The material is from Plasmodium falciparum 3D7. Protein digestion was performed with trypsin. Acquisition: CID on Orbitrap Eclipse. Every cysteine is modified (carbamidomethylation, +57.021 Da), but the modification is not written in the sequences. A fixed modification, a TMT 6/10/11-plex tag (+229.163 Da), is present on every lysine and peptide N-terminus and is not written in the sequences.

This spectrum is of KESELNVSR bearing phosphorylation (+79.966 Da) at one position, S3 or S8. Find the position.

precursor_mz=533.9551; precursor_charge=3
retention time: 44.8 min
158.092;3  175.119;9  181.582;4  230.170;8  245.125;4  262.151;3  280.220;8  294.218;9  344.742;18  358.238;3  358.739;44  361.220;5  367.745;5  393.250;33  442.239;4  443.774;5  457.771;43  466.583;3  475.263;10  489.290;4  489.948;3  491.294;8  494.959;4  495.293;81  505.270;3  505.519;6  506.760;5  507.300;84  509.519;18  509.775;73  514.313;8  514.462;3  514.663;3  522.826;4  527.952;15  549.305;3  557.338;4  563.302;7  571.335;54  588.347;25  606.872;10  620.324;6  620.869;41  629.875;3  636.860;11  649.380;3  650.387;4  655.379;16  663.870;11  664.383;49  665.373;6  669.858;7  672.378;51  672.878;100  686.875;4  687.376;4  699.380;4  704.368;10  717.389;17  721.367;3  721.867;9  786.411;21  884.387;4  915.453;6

The observation of y4 at 475.263, y5 at 588.347 and y6 at 717.389 is consistent with S3 and inconsistent with S8. It sits on S3: KES[+79.9663]ELNVSR.

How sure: 99%
Annotated peaks:
- b6-H3PO4++, 571.335
- b8-H3PO4++, 664.383
- b2++, 358.739
- b4-H3PO4++, 457.771
- b7-H3PO4++, 620.869
- b3-H3PO4++, 393.250
- y5, 588.347
- y7-H3PO4, 786.411
- y6, 717.389
- precursor-H2O+++, 527.952
- b8-H2O++, 704.368
- y4, 475.263
- y1, 175.119
- b1++, 294.218
- b5-H3PO4++, 514.313
- tag ion, 230.170
- b7++, 669.858
- b5++, 563.302
- b6++, 620.324
- y8-H3PO4, 915.453
- b4++, 506.760
- y3, 361.220
- y2-NH3, 245.125
- y6-H2O, 699.380
- y7, 884.387
- b3++, 442.239
- y1-NH3, 158.092
- y2, 262.151